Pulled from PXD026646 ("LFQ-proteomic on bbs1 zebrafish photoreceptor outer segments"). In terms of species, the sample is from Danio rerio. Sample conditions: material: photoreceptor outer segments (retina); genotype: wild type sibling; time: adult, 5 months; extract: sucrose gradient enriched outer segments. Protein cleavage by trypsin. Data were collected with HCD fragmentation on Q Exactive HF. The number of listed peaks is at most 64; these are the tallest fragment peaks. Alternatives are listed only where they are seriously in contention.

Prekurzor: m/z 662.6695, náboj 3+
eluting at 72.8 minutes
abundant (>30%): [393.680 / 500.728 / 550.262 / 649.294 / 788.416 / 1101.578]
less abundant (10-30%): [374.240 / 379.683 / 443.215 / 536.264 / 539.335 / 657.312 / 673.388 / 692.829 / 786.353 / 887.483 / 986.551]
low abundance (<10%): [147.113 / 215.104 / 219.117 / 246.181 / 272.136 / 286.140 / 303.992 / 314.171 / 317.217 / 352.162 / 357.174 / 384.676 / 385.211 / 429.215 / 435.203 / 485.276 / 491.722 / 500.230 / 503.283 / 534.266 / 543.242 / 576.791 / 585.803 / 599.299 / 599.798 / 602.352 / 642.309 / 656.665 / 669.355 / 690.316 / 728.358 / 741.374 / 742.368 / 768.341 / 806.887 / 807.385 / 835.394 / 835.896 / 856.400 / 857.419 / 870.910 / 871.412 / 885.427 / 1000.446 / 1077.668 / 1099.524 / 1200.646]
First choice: RDYVDHVDVVDAVEGAVK
ID confidence: 99%
PTMs: none; Calculated monoisotopic mass: 1984.9854 Da; Precursor mass error: +0.6 ppm; Bond coverage: 16 of 17; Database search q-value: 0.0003; Protein: Arrestin 3a, retinal (X-arrestin) isoform X1 (arr3a, A0AC58GJK7); Taxon: Danio rerio; Residues the ladder does not order: R1-D2
Labelled peaks: y1 at 147.113 | y2 at 246.181 | y3 at 317.217 | y4 at 374.240 | y5 at 503.283 | y6 at 602.352 | y7 at 673.388 | y8 at 788.416 | y9 at 887.483 | y10 at 986.551 | y11 at 1101.578 | y12 at 1200.646 | y13^2+ at 669.355 | b2 at 272.136 | b3 at 435.203 | b4 at 534.266 | b5 at 649.294 | b6 at 786.353 | b6^2+ at 393.680 | b7 at 885.427 | b7^2+ at 443.215 | b8 at 1000.446 | b8^2+ at 500.728 | b9 at 1099.524 | b9^2+ at 550.262 | b10^2+ at 599.798 | b11^2+ at 657.312 | b12^2+ at 692.829 | b13^2+ at 742.368 | b14^2+ at 806.887 | b15^2+ at 835.394 | b16^2+ at 870.910 | y5-H2O at 485.276 | b6-H2O at 768.341 | b6-H2O^2+ at 384.676 | b8-H2O^2+ at 491.722 | precursor-H2O^3+ at 656.665 | int. VD at 215.104 | int. VDA at 286.140 | int. VDV at 314.171 | int. VDH at 352.162 | int. VVDA at 385.211 | b14^2+ isotope at 807.385 | b15^2+ isotope at 835.896 | b16^2+ isotope at 871.412